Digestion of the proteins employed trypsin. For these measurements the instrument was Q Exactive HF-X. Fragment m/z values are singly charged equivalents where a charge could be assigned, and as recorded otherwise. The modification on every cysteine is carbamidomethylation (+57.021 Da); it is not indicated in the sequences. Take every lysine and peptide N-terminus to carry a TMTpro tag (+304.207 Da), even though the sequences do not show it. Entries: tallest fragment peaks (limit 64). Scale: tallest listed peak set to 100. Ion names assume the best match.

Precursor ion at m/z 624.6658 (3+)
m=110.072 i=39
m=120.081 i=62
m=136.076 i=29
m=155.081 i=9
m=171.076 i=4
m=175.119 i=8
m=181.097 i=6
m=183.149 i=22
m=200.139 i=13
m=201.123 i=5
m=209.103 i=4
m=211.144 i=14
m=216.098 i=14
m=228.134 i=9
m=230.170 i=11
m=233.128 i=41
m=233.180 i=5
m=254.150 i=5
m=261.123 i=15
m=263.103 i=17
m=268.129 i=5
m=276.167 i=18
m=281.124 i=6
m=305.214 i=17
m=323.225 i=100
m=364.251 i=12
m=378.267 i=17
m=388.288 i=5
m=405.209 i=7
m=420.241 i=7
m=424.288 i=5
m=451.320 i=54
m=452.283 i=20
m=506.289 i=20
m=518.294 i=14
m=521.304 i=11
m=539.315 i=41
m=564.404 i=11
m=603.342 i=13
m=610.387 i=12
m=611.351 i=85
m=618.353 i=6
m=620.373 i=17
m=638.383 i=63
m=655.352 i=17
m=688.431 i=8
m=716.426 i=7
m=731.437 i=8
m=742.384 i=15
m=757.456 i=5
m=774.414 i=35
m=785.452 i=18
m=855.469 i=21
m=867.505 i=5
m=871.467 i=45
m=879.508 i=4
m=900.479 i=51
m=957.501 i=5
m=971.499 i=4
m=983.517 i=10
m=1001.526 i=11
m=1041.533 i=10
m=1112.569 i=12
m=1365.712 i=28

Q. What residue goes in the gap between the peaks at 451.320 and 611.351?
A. The gap equals 160.031 and corresponds to cysteine (C) with carbamidomethylation, which has a residue mass of 160.031.

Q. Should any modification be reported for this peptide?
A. The answer is no.

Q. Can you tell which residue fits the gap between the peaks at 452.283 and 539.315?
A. The distance between the peaks is 87.032, which fits the residue mass of serine (S), 87.032.

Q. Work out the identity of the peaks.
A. y(1) at 451.320; y(2) at 611.351; y(3) at 774.414; y(4) at 871.467; b(1) at 452.283; b(2) at 539.315; b(3) at 638.383; b(4) at 785.452; b(5) at 900.479; b(6) at 1001.526; b(2)-H2O at 521.304; b(3)-H2O at 620.373; b(6)-H2O at 983.517; a(1) at 424.288; a(3) at 610.387; a(4) at 757.456; internal-PY-CO at 233.128; internal-PY at 261.123; internal-FD at 263.103; immonium F at 120.081; immonium Y at 136.076; tag ion at 305.214

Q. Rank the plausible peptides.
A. FSVFDTPYCK, high, 99%

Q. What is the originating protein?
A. omega-amidase (NIT2, A0A9F2N8R2), residues 145 to 154.